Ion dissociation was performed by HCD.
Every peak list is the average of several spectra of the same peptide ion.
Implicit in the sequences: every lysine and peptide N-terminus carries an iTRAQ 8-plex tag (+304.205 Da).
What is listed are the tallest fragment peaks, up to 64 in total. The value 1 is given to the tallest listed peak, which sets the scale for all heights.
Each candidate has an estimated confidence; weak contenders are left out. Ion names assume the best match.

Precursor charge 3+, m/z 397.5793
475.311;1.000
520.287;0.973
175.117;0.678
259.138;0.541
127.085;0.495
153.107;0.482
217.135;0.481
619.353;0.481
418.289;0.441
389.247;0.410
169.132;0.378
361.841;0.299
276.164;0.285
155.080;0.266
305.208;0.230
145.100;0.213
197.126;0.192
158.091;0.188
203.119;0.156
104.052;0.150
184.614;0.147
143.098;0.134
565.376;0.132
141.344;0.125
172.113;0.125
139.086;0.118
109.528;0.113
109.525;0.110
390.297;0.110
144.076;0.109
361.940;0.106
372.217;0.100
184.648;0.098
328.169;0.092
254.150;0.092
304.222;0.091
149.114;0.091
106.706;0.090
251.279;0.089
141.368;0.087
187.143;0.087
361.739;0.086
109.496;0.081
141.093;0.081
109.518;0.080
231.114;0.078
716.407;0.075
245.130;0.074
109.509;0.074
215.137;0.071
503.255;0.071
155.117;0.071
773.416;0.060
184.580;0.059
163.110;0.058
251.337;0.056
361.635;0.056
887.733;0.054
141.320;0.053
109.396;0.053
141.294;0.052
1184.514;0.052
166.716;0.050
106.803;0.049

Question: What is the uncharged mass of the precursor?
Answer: 1189.716 Da. Working: subtract the proton mass 1.00728 from the m/z, then multiply by 3.

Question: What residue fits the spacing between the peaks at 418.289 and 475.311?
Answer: That is a gap of 57.022, so it matches glycine (G) (residue mass 57.021).

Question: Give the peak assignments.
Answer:
175.117,y1
276.164,y2
389.247,y3
520.287,y4
619.353,y5
716.407,y6
773.416,y7
418.289,b1
475.311,b2
158.091,y1-NH3
259.138,y2-NH3
372.217,y3-NH3
503.255,y4-NH3
390.297,a1
127.085,GP-CO internal
155.080,GP internal
169.132,PV-CO internal
187.143,IT-CO internal
197.126,PV internal
203.119,VM-CO internal
215.137,IT internal
217.135,MI-CO internal
231.114,VM internal
245.130,MI internal
254.150,GPV internal
328.169,PVM internal
104.052,imm(M)
305.208,cleaved tag

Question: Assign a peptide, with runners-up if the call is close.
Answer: IGPVMITR
P(correct): 0.99
Other candidates: none

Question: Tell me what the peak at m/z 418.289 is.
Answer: At m/z 418.289 the ion is b1, which denotes the first residue (I), charge 1+.